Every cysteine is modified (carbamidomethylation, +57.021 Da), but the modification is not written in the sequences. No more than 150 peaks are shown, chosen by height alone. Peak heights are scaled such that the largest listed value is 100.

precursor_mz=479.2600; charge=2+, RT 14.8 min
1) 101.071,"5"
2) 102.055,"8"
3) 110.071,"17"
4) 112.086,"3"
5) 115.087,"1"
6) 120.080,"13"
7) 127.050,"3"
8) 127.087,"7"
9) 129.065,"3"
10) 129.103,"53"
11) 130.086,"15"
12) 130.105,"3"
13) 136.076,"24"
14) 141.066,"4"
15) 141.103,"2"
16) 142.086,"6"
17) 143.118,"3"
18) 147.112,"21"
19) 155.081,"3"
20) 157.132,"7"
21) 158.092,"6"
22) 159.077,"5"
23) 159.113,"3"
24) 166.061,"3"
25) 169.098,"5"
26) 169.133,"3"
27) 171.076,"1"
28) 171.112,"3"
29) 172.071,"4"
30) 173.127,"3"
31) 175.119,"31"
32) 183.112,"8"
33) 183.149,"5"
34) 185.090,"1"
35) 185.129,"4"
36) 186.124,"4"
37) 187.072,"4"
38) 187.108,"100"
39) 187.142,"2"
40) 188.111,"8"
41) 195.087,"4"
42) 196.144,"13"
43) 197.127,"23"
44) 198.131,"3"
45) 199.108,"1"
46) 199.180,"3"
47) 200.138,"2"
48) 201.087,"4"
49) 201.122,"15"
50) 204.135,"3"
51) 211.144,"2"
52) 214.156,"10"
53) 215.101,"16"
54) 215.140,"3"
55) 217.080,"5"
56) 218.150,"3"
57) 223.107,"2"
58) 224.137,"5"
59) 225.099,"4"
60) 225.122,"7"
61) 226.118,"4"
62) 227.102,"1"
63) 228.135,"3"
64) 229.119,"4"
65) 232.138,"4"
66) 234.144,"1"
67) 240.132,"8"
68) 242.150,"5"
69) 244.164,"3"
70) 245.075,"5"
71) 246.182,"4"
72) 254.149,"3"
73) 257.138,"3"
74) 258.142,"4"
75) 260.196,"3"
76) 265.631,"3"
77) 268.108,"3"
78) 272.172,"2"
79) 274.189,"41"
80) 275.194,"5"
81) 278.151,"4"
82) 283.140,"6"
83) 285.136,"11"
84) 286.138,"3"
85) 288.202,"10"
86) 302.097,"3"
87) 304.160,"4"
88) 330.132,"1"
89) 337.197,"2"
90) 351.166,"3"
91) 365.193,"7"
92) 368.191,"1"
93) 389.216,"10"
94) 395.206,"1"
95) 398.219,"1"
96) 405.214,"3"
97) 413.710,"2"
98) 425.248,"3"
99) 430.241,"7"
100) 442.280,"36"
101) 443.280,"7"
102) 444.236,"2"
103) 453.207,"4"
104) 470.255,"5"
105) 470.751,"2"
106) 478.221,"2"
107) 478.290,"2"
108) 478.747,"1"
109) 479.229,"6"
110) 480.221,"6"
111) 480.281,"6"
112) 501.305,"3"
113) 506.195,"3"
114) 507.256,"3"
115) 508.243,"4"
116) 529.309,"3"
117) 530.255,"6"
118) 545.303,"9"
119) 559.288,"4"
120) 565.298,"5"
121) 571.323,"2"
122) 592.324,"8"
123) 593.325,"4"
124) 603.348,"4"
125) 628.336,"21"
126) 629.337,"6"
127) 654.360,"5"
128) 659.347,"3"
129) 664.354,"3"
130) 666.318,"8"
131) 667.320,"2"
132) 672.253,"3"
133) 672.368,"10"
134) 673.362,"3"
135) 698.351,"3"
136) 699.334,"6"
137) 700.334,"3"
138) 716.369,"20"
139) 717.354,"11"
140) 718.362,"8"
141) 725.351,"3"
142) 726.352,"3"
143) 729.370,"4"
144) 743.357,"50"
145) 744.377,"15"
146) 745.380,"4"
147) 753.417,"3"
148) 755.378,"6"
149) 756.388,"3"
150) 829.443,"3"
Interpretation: QLGNGVDVR
Assignment confidence: 99%
Also possible: none found
PTMs: none
Formula: C39H68N14O14
Theoretical neutral mass: 956.5039 Da
Share of listed intensity explained: 18%
Backbone bonds with an ion: 7 of 8
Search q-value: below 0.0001
Stretches of unproven order: G5-V6
Annotation:
274.189 y2
175.119 y1
716.369 y7
214.156 a2
389.216 y3
545.303 y5
666.318 b7-H2O
225.122 b2-NH3
699.334 y7-NH3
158.092 y1-NH3
470.255 parent-H2O++
224.137 b2-H2O
101.071 a1
275.194 y2 13C
242.150 b2
453.207 b5-NH3
700.334 y7-NH3 13C
698.351 y7-H2O
112.086 imm R-NH3
659.347 y6
829.443 y8
667.320 b7-H2O 13C
470.751 parent-NH3++
395.206 b4-H2O

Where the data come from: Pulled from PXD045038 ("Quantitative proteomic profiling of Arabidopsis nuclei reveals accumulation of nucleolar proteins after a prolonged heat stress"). The analysed material came from Arabidopsis thaliana. Percoll-gradient nuclei isolation from seedlings; nuclear proteins stacked in SDS-PAGE gel, in-gel trypsin digestion; nanoAcquity nanoLC coupled to Q Exactive Plus, data-dependent acquisition, label-free XIC quantification (Proline). The sample: strain: Col-0; material: seedling nuclei; time: 15-day-old seedlings; medium: MS medium with 1% sucrose; extract: nuclear protein extract. The peptides come from proteins digested with trypsin. Data were collected on Q Exactive Plus.